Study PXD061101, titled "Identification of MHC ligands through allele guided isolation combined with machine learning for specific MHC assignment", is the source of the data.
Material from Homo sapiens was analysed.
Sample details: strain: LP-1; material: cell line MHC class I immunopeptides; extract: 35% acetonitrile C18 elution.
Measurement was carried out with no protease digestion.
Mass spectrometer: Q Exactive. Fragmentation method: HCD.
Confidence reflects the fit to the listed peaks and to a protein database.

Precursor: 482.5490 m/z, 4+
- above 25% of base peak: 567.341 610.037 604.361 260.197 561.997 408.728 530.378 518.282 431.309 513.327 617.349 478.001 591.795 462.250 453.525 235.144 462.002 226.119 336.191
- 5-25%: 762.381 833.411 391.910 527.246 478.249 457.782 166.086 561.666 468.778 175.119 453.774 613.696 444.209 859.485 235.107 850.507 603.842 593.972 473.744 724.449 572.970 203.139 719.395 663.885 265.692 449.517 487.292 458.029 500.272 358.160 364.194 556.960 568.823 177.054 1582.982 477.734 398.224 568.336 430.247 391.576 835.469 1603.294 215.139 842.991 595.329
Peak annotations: y1 at 175.12, y3 at 431.31, y4 at 530.38, y4²⁺ at 265.69, y14²⁺ at 850.51, y14³⁺ at 567.34, y15³⁺ at 610.04, y15⁴⁺ at 457.78, b11²⁺ at 663.89, y15⁴⁺ iso1 at 458.03
ID: VKNNLRILFNNAVKKR
Conf.: 0.90
Next best: -
Modified residues: none | Matched intensity: 23% | Backbone bonds with an ion: 6 of 15 | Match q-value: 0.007 | Protein match: Asparagine synthetase [glutamine-hydrolyzing] (ASNS, P08243) | Protein positions: 231-246 | Residues the ladder does not order: N3-N11